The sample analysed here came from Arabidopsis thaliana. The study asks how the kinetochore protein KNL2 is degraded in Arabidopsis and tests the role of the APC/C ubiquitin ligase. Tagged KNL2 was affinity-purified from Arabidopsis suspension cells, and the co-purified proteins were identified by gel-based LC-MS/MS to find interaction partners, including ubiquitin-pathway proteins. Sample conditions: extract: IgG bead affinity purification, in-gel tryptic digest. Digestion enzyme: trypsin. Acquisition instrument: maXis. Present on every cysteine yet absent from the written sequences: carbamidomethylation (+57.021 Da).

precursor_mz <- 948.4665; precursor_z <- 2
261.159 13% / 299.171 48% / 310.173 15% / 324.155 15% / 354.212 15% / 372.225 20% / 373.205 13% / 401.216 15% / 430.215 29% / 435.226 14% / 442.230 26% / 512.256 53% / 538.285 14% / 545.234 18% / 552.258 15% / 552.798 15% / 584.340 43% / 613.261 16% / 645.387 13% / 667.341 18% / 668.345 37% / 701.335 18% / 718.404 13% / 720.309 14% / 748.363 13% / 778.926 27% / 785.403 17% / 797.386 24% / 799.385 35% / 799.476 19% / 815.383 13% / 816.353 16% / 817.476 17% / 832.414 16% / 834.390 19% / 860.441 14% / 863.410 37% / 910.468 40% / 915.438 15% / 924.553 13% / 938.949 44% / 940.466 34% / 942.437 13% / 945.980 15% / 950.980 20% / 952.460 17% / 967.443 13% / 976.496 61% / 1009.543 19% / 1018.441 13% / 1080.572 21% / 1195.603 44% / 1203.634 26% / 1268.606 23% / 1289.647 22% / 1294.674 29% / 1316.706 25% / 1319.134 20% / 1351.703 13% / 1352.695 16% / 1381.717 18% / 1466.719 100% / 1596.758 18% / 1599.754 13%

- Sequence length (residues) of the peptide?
  Its length is 18 residues.

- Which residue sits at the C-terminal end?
  Residue: lysine (K).

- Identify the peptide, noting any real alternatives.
  LGQMN[+0.9840]GVDAVLEGVAMYK
How sure: 99%
Competing matches: none

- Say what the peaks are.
  y2 +YK = 310.17, y4 +AM = 512.26, y6 +GV = 668.35, y7 +E = 797.39, y8 +L = 910.47, y9 +V = 1009.54, y10 +A = 1080.57, y11 +D = 1195.60, y12 +V = 1294.67, y13 +G = 1351.70, y14 +N[+0.9840] = 1466.72, y15^2 +M = 799.39, y16^2 +Q = 863.41, b3 +LGQ = 299.17, b4 +M = 430.22, b5 +N[+0.9840] = 545.23, b7 +GV = 701.34, b8 +D = 816.35, y13-H2O^2 = 667.34, b13-NH3 = 1268.61, y13 iso1 = 1352.70

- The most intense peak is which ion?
  m/z 1466.719, ion y14, the last 14 residues (NGVDAVLEGVAMYK), charge 1+.

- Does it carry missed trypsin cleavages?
  The peptide contains none.

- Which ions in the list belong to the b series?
  b3, b4, b5, b7 and b8.